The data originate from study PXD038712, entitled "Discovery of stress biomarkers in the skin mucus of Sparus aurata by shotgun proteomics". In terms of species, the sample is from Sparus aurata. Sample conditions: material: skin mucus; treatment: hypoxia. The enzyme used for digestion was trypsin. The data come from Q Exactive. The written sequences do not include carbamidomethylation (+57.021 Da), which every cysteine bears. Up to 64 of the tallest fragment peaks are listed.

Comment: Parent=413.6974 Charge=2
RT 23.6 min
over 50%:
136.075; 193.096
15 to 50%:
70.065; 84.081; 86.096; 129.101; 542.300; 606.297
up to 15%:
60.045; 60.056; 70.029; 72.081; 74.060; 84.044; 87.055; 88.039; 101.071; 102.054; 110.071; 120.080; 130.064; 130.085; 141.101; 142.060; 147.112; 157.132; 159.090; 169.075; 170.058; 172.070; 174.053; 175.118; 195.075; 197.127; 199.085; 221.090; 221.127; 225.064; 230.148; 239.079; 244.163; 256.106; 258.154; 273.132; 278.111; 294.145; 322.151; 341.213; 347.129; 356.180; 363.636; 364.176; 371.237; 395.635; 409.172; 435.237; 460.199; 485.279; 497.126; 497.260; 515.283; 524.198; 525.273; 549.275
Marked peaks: y1 +R (175.118), y2 +M(+15.99) (322.151), y3 +I (435.237), y4 +N (549.275), y5 +G (606.297), b2 +GY (221.090), b3 +G (278.111), y2-CH4SO (258.154), y3-CH4SO (371.237), y4-CH4SO (485.279), y5-CH4SO (542.300), a2 (193.096), internal-GN (172.070), immonium L/I (86.096), immonium N (87.055), immonium Y (136.075)
Proposed peptide: GYGNIM(+15.99)R
Estimated confidence: confident, 99%
Other candidates: none in contention
Elemental formula: C34H55N11O11S; Explained intensity: 54%; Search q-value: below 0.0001; Order taken from the database: G1-Y2